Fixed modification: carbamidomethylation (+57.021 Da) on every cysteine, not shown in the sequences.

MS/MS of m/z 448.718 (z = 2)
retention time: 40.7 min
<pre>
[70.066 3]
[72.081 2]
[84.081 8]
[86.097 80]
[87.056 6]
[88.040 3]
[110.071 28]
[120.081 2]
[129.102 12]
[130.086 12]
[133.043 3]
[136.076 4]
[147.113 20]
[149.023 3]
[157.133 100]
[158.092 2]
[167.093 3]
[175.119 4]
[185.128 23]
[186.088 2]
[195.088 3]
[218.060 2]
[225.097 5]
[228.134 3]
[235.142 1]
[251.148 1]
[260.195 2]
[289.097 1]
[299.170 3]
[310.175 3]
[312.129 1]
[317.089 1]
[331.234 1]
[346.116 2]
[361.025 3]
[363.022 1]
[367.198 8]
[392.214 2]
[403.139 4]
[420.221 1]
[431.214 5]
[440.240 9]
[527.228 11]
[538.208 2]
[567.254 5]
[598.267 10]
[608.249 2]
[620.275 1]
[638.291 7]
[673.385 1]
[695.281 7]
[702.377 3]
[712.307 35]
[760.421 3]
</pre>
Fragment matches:
mz,ion
147.113,y1
310.175,y2
367.198,y3
527.228,y4
598.267,y5
712.307,y6
185.128,b2
299.170,b3
129.102,y1-H2O
130.086,y1-NH3
695.281,y6-NH3
157.133,a2
158.092,internal NA-CO
186.088,internal NA
218.060,internal CG
228.134,internal LN
289.097,internal ACG
346.116,internal NAC
403.139,internal NACG
84.081,imm K-NH3
86.097,imm L/I
87.056,imm N
133.043,imm C(cam)
136.076,imm Y
Match: ALNACGYK, confident
Mods: only the fixed ones
Elemental formula: C38H61N11O12S
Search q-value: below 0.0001
Organism: Pseudomonas aeruginosa
Observed mass: 895.421 Da
Order taken from the database: A1-L2

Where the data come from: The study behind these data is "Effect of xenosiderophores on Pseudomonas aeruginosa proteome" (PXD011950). Taxonomy: Pseudomonas aeruginosa PAO1. Proteins were digested with trypsin. The instrument used was Q Exactive.